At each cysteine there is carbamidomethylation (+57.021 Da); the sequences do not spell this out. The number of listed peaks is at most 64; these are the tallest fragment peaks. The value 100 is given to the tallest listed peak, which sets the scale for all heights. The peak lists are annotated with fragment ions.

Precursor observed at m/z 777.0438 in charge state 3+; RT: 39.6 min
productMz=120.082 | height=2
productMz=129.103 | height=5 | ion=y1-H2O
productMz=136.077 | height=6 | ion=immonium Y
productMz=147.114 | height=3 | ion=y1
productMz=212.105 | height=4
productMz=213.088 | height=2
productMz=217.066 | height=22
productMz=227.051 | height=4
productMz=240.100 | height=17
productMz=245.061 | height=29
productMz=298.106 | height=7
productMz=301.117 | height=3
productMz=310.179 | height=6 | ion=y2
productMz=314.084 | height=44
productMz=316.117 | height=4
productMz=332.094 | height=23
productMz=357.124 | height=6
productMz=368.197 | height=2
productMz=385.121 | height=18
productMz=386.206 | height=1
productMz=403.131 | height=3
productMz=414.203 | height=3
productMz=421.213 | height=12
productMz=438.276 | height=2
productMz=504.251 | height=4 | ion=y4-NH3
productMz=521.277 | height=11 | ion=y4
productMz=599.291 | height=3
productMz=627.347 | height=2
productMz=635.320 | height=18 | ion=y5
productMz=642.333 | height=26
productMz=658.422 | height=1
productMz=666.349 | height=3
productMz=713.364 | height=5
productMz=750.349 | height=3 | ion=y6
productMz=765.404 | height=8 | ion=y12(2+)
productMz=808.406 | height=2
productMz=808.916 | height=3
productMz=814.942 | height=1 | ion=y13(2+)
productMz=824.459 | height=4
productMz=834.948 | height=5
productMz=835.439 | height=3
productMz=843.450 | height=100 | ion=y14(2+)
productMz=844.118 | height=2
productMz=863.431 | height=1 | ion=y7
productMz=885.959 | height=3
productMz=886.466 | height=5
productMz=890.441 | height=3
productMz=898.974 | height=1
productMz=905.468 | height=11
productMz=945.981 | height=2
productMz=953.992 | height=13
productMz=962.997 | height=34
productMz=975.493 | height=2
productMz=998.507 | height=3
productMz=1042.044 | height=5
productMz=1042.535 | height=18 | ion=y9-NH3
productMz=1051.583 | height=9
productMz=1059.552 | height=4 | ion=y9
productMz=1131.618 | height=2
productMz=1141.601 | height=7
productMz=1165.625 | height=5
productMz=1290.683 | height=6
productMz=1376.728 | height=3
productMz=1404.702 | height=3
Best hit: [+42.0106]-ESAPGCGVWQRPVIDNPNYK (prob. 99%)
PTMs: acetylation on the N-terminus | Molecular formula: C102H153N29O32S | Theoretical neutral mass: 2328.0957 Da | Error: +5.9 ppm | Explained intensity: 33% | Backbone bonds with an ion: 10 of 19 | Species: Homo sapiens | Neutral mass: 2328.110 Da

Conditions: Sample origin: Homo sapiens. Precursor fragmentation: HCD.